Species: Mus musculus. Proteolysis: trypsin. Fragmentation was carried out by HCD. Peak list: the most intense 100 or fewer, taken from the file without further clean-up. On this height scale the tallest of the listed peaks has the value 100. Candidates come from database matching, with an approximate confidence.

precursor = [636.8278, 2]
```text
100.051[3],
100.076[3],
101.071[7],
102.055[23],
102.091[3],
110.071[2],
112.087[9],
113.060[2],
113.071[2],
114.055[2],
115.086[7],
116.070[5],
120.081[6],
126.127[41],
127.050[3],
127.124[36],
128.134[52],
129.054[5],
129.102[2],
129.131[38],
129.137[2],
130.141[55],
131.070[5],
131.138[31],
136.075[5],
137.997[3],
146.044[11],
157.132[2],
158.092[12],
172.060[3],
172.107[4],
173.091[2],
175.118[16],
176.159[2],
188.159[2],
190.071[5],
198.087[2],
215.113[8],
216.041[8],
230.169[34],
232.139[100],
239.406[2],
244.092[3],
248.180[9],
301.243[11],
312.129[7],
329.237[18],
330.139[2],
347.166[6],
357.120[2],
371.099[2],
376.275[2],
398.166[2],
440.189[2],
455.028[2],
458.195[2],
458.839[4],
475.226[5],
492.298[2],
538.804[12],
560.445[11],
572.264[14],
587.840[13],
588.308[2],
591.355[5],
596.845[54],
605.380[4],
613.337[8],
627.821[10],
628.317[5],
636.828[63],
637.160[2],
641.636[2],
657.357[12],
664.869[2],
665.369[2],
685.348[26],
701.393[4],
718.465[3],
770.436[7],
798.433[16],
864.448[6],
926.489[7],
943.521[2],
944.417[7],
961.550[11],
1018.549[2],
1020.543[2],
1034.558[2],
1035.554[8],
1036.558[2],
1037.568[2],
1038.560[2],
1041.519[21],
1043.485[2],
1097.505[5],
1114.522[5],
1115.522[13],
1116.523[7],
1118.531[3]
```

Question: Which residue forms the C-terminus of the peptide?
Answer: R (arginine).

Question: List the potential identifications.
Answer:
#1 (tmt)-VY(ph)LLQDGR (prob. 99%)

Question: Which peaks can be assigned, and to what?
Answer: y1 +R at 175.12, y2 +G at 232.14, y3 +D at 347.17, y4 +Q at 475.23, y5 +L at 588.31, y6 +L at 701.39, y7 +Y(ph) at 944.42, b1 +(tmt)-V at 329.24, b2 +Y(ph) at 572.26, b3 +L at 685.35, b4 +L at 798.43, b5 +Q at 926.49, b6 +D at 1041.52, y1-NH3 at 158.09, y2-NH3 at 215.11, y3-NH3 at 330.14, y4-NH3 at 458.20, a1 at 301.24, a3 at 657.36, a4 at 770.44, parent-H3PO4++ at 587.84, parent-H2O++ at 627.82, parent++ at 636.83, int(QD) at 244.09, int(Y(ph)L) at 357.12, immonium Q at 101.07, immonium R-NH3 at 112.09, immonium Y at 136.08, immonium Y(ph) at 216.04, intact tag at 230.17, reporter at 126.13, reporter at 127.12, reporter at 128.13, reporter at 129.13, reporter at 129.14, reporter at 130.14, reporter at 131.14, parent-H2O++ 13C at 628.32

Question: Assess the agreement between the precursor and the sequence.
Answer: Against the calculated m/z of 636.8312, the error is -5.3 ppm.

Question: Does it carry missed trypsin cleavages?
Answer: The peptide contains none.